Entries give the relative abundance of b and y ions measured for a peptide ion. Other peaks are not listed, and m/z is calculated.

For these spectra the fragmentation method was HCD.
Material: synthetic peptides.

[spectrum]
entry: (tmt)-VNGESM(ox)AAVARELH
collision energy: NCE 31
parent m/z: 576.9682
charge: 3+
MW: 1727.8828
m/e | abundance | Ion
156.077 | 10000 | y1
787.414 | 5200 | b13++
724.410 | 2900 | y6
629.346 | 2700 | b4
795.447 | 2400 | y7
625.342 | 2300 | y5
269.161 | 2200 | y2
730.872 | 2200 | b12++
866.484 | 1600 | y8
716.378 | 1400 | b5
398.227 | 1000 | y7++
507.263 | 600 | y9++
863.413 | 600 | b6
329.239 | 400 | b1
362.709 | 400 | y6++
433.746 | 400 | y8++
550.779 | 400 | y10++
554.305 | 400 | y4
934.450 | 400 | b7
1005.487 | 400 | b8

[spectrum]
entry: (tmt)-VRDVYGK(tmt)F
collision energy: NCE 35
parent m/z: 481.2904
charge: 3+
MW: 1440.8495
m/e | abundance | Ion
580.366 | 10000 | y3
300.687 | 9199 | b3++
743.429 | 4299 | y4
842.497 | 2200 | y5
523.344 | 2000 | y2
243.174 | 1400 | b2++
166.086 | 1200 | y1
431.753 | 1200 | b5++
600.367 | 1100 | b3
350.221 | 900 | b4++
329.239 | 700 | b1
919.520 | 700 | b6
957.524 | 600 | y6
460.264 | 400 | b6++
862.498 | 400 | b5
372.218 | 300 | y4++
699.435 | 300 | b4

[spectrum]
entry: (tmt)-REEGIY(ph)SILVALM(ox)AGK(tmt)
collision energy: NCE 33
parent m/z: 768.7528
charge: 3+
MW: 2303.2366
m/e | abundance | Ion
685.850 | 10000 | b9++
770.902 | 5898 | b11++
735.384 | 5801 | b10++
629.308 | 5498 | b8++
504.334 | 5000 | y3
433.297 | 4399 | y2
651.370 | 3401 | y4
572.766 | 2900 | b7++
835.491 | 2200 | y6
764.454 | 1899 | y5
326.189 | 1200 | y4++
376.276 | 1100 | y1
382.731 | 900 | y5++
827.444 | 900 | b12++
900.962 | 900 | b13++
934.559 | 800 | y7
529.250 | 600 | b6++
1370.692 | 600 | b9
1469.760 | 500 | b10
418.249 | 400 | y6++
1047.643 | 400 | y8
1257.608 | 400 | b8
1540.797 | 400 | b11
407.735 | 300 | b5++
644.357 | 300 | b3
467.783 | 200 | y7++
814.462 | 200 | b5
936.481 | 200 | b14++
322.682 | 100 | b3++
1057.492 | 100 | b6
1144.524 | 100 | b7
1653.881 | 100 | b12

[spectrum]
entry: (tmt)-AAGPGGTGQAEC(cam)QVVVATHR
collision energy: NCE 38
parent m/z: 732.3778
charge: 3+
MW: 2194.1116
m/e | abundance | Ion
583.340 | 10000 | b5
682.399 | 8999 | y6
484.263 | 6201 | y4
429.266 | 5898 | b3
640.362 | 5098 | b6
781.468 | 4399 | y7
175.119 | 4299 | y1
741.409 | 3799 | b7
926.489 | 3301 | b9
372.244 | 3000 | b2
1069.557 | 3000 | y9
413.226 | 2900 | y3
798.431 | 2800 | b8
909.526 | 2600 | y8
292.169 | 2400 | y5++
301.207 | 1801 | b1
312.178 | 1801 | y2
1126.569 | 1700 | b11
997.526 | 1600 | b10
1198.600 | 1600 | y10
1269.637 | 1100 | y11
526.319 | 300 | b4
535.282 | 300 | y9++
341.703 | 200 | y6++
1286.600 | 200 | b12
1414.658 | 100 | b13

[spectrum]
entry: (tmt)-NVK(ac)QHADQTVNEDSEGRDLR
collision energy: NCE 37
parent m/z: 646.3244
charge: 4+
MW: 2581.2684
m/e | abundance | Ion
288.203 | 10000 | y2
741.446 | 2800 | b4
439.756 | 2200 | b5++
613.387 | 2200 | b3
416.717 | 1899 | y7++
532.788 | 1801 | b7++
175.119 | 1500 | y1
852.893 | 1100 | y15++
596.817 | 1000 | b8++
475.274 | 900 | b6++
817.374 | 900 | y14++
443.282 | 800 | b2
308.680 | 700 | y5++
344.213 | 700 | b1
759.861 | 700 | y13++
307.197 | 600 | b3++
474.231 | 500 | y8++
614.617 | 300 | y16+++
695.831 | 300 | y12++
832.427 | 300 | y7
878.505 | 300 | b5
403.230 | 200 | y3
616.353 | 200 | y5
645.308 | 200 | y11++
765.698 | 200 | b18+++
875.932 | 200 | b13++
921.422 | 200 | y16++
803.393 | 100 | b19+++
1064.569 | 100 | b7

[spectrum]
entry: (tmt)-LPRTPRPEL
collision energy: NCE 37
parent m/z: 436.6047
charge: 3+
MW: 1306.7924
m/e | abundance | Ion
343.254 | 10000 | b1
611.351 | 6196 | y5
298.708 | 4507 | b3++
132.102 | 2817 | y1
349.232 | 2394 | b4++
483.280 | 2253 | y8++
358.197 | 1971 | y3
712.399 | 1971 | y6
514.298 | 704 | y4
306.179 | 563 | y5++
397.758 | 423 | b5++
440.307 | 282 | b2
475.809 | 282 | b6++

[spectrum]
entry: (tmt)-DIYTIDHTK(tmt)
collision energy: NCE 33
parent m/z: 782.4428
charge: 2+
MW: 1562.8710
m/e | abundance | Ion
614.382 | 10000 | y3
950.503 | 7700 | b6
345.197 | 7202 | b1
376.276 | 5098 | y1
477.323 | 4299 | y2
458.281 | 3701 | b2
729.409 | 3601 | y4
722.392 | 3401 | b4
621.345 | 3201 | b3
943.541 | 2000 | y6
842.493 | 1400 | y5
835.476 | 1300 | b5
1106.604 | 1200 | y7
1219.688 | 900 | y8
1087.562 | 800 | b7
610.348 | 700 | y8++
553.806 | 600 | y7++
1188.610 | 400 | b8

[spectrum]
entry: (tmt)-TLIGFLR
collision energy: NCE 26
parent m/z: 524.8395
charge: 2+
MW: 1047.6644
m/e | abundance | Ion
175.119 | 10000 | y1
761.476 | 9302 | b5
874.560 | 7002 | b6
614.407 | 3401 | b4
557.386 | 2800 | b3
331.218 | 2500 | b1
718.461 | 2300 | y6
444.302 | 2000 | b2
492.293 | 1500 | y4
605.377 | 1400 | y5
288.203 | 500 | y2

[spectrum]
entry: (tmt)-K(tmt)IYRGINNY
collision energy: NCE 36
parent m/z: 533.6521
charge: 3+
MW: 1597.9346
m/e | abundance | Ion
652.416 | 10000 | b7++
709.438 | 7998 | b8++
182.081 | 4500 | y1
1012.521 | 3501 | y8
595.395 | 3000 | b6++
294.218 | 2749 | b1++
350.760 | 2749 | b2++
432.291 | 2500 | b3++
899.437 | 2000 | y7
538.853 | 1500 | b5++
510.342 | 1250 | b4++
296.124 | 1000 | y2
863.576 | 500 | b3

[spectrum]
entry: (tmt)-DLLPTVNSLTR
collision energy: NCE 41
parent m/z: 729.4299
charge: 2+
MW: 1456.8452
m/e | abundance | Ion
345.197 | 10000 | b1
458.281 | 7598 | b2
571.365 | 7402 | b3
887.495 | 6201 | y8
175.119 | 3601 | y1
1113.663 | 3000 | y10
769.466 | 2300 | b5
1000.579 | 1500 | y9
868.534 | 800 | b6
790.442 | 700 | y7
1069.609 | 700 | b8
276.167 | 600 | y2
476.283 | 600 | y4
689.394 | 600 | y6
982.577 | 600 | b7
389.251 | 500 | y3
590.326 | 500 | y5
668.418 | 300 | b4

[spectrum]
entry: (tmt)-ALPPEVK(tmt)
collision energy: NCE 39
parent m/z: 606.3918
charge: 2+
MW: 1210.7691
m/e | abundance | Ion
301.207 | 10000 | b1
414.291 | 7202 | b2
798.492 | 5601 | y5
701.440 | 2600 | y4
376.276 | 2500 | y1
399.750 | 2100 | y5++
475.344 | 1899 | y2
351.223 | 1100 | y4++
604.387 | 700 | y3
911.576 | 500 | y6
511.344 | 300 | b3
737.440 | 300 | b5
836.508 | 100 | b6

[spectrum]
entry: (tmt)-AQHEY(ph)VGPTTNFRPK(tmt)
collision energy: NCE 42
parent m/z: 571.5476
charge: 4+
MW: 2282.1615
m/e | abundance | Ion
429.266 | 10000 | b2
623.859 | 8599 | y9++
348.187 | 8301 | b4++
469.702 | 6802 | b5++
473.328 | 5498 | y2
283.666 | 5400 | b3++
566.325 | 3701 | b3
595.348 | 3201 | y8++
673.393 | 2800 | y10++
301.207 | 2400 | b1
376.276 | 1801 | y1
546.822 | 1100 | y7++
695.367 | 1100 | b4
547.747 | 900 | b7++
794.908 | 700 | y11++
496.298 | 600 | y6++
519.236 | 500 | b6++
388.753 | 400 | y4++
445.774 | 400 | y5++
237.168 | 300 | y2++
938.397 | 300 | b5
1246.711 | 300 | y9
618.975 | 200 | y13+++
859.429 | 200 | y12++
890.541 | 200 | y5
991.589 | 200 | y6
1094.487 | 200 | b7
530.274 | 100 | y11+++
1037.465 | 100 | b6

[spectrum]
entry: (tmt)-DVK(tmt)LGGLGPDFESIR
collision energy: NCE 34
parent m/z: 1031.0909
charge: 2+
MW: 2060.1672
m/e | abundance | Ion
651.346 | 10000 | y5
858.996 | 10000 | y14++
175.119 | 3401 | y1
375.235 | 2800 | y3
345.197 | 2400 | b1
801.523 | 2400 | b3
1410.836 | 2100 | b10
705.922 | 1801 | b10++
1147.574 | 1700 | y11
914.608 | 1400 | b4
843.977 | 1200 | b12++
920.447 | 1100 | y8
887.493 | 1000 | b13++
444.266 | 900 | b2
809.462 | 900 | y13++
1141.734 | 900 | b7
1260.658 | 800 | y12
971.629 | 700 | b5
944.035 | 600 | b14++
1028.651 | 600 | b6
1090.553 | 600 | y10
288.203 | 500 | y2
779.456 | 500 | b11++
863.426 | 500 | y7
504.278 | 400 | y4
1033.531 | 400 | y9
1198.756 | 400 | b8
599.882 | 300 | b8++
571.371 | 200 | b7++
1716.985 | 200 | y14